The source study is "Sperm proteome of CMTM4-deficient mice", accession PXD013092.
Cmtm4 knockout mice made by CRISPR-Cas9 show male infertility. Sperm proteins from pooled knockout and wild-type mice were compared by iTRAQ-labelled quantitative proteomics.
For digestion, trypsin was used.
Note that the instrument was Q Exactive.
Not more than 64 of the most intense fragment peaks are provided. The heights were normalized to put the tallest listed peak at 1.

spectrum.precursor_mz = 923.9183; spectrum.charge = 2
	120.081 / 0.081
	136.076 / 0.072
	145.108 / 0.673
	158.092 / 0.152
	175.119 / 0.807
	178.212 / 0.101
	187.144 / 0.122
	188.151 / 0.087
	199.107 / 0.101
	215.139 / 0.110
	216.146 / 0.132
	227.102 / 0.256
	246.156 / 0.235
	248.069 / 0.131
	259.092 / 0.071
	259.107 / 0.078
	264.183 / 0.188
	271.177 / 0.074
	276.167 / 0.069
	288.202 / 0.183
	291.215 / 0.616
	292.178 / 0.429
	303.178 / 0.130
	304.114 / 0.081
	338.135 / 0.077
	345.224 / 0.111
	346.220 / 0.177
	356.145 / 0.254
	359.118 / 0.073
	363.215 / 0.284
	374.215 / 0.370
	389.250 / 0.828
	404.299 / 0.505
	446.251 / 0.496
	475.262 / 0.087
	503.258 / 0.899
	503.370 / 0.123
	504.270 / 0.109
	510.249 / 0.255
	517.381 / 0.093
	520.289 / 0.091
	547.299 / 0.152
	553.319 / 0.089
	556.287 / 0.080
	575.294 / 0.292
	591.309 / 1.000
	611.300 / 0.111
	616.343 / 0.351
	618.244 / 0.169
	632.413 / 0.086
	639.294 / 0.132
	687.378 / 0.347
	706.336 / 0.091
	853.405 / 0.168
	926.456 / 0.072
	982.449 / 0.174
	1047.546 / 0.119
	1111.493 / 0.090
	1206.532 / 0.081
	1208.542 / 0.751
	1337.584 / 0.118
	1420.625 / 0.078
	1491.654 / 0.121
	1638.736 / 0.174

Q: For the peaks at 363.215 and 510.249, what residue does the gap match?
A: With a residue mass of 147.035, methionine (M) with oxidation matches the gap of 147.034.

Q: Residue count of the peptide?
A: It has 14 residues.

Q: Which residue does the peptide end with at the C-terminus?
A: Arginine (R).

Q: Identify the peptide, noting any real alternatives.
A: [+144.1021]-FAM[+15.9949]EPEEFDSDTLR 99%

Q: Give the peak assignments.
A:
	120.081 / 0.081 imm F
	136.076 / 0.072 n/a
	145.108 / 0.673 intact tag
	158.092 / 0.152 y1-NH3+
	175.119 / 0.807 y1+
	178.212 / 0.101 n/a
	187.144 / 0.122 internal TL-CO
	188.151 / 0.087 n/a
	199.107 / 0.101 internal EP-CO
	215.139 / 0.110 internal TL
	216.146 / 0.132 n/a
	227.102 / 0.256 internal EP
	246.156 / 0.235 n/a
	248.069 / 0.131 n/a
	259.092 / 0.071 internal EE
	259.107 / 0.078 n/a
	264.183 / 0.188 a1+
	271.177 / 0.074 y2-NH3+
	276.167 / 0.069 n/a
	288.202 / 0.183 y2+
	291.215 / 0.616 n/a
	292.178 / 0.429 b1+
	303.178 / 0.130 n/a
	304.114 / 0.081 internal SDT
	338.135 / 0.077 internal EPE-H2O
	345.224 / 0.111 n/a
	346.220 / 0.177 n/a
	356.145 / 0.254 internal EPE
	359.118 / 0.073 n/a
	363.215 / 0.284 b2+
	374.215 / 0.370 n/a
	389.250 / 0.828 y3+
	404.299 / 0.505 n/a
	446.251 / 0.496 b3-CH4SO+
	475.262 / 0.087 n/a
	503.258 / 0.899 n/a
	503.370 / 0.123 n/a
	504.270 / 0.109 n/a
	510.249 / 0.255 b3+
	517.381 / 0.093 n/a
	520.289 / 0.091 n/a
	547.299 / 0.152 n/a
	553.319 / 0.089 n/a
	556.287 / 0.080 n/a
	575.294 / 0.292 b4-CH4SO+
	591.309 / 1.000 y5+
	611.300 / 0.111 a4+
	616.343 / 0.351 n/a
	618.244 / 0.169 internal PEEFD
	632.413 / 0.086 n/a
	639.294 / 0.132 b4+
	687.378 / 0.347 n/a
	706.336 / 0.091 y6+
	853.405 / 0.168 y7+
	926.456 / 0.072 n/a
	982.449 / 0.174 y8+
	1047.546 / 0.119 n/a
	1111.493 / 0.090 y9+
	1206.532 / 0.081 n/a
	1208.542 / 0.751 y10+
	1337.584 / 0.118 y11+
	1420.625 / 0.078 y12-CH4SO+
	1491.654 / 0.121 y13-CH4SO+
	1638.736 / 0.174 n/a

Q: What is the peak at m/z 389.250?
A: Ion: y3+. m/z: 389.250. Corresponds to the last 3 residues (TLR), charge 1+.

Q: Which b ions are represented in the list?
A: b1, b2, b3 and b4.

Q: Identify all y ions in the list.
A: y1, y2, y3, y5, y6, y7, y8, y9, y10 and y11.